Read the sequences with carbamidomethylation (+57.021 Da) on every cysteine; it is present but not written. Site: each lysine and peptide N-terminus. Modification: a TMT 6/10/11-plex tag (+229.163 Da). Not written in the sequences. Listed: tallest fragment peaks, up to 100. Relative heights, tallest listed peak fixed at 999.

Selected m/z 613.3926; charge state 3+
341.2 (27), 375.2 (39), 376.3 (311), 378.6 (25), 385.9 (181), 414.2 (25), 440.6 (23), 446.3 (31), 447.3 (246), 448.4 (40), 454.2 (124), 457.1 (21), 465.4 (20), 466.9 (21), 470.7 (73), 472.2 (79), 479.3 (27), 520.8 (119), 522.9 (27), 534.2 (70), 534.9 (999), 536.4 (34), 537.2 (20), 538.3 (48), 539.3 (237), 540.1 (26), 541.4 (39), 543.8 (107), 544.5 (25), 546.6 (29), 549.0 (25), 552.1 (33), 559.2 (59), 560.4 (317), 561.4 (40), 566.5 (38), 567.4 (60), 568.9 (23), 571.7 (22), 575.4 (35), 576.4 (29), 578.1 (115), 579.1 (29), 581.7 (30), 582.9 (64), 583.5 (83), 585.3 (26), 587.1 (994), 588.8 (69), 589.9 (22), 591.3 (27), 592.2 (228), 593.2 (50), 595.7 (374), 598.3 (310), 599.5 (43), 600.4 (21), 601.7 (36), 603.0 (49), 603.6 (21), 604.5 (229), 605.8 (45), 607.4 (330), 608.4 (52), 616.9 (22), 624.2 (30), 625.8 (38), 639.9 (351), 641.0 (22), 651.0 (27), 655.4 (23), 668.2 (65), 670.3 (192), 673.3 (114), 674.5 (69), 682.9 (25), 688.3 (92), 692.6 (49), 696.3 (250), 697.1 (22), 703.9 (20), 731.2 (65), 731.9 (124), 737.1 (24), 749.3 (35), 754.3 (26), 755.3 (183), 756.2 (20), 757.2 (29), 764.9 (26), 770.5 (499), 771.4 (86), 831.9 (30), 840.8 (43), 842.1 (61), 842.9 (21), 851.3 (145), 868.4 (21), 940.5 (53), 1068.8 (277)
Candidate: RLQEALQPILAK (99%)
Modified residues: only the fixed ones | Chemical formula: C78[13C]8H150N20[15N]2O21 | Calculated mass: 1837.1555 Da | Precursor error: +0.3 ppm | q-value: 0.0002 | Protein: Regulator of G-protein signaling 14 (Rgs14, P97492) | Residues: 397-408 | Protein's organism: Mus musculus | Order not fixed by the main ion series: R1-L2, Q3-L6
Annotation: 376.3 [y1] | 385.9 [y5^2] | 447.3 [y2] | 448.4 [y2 isotope] | 534.9 [b7^2] | 560.4 [y3] | 561.4 [y3 isotope] | 583.5 [b8^2] | 607.4 [precursor-H2O^3] | 639.9 [b9^2] | 670.3 [y10^2] | 673.3 [y4] | 696.3 [b10^2] | 731.9 [b11^2] | 770.5 [y5] | 771.4 [y5 isotope] | 940.5 [b6] | 1068.8 [b7]

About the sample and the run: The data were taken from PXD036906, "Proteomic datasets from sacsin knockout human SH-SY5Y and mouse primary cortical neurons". The sample comes from Mus musculus. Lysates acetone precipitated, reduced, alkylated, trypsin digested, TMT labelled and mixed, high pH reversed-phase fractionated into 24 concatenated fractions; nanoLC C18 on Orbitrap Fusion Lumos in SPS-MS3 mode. The digest was prepared with trypsin. Dissociation method: CID. MS2 resolution: low (0.5 m/z tolerance).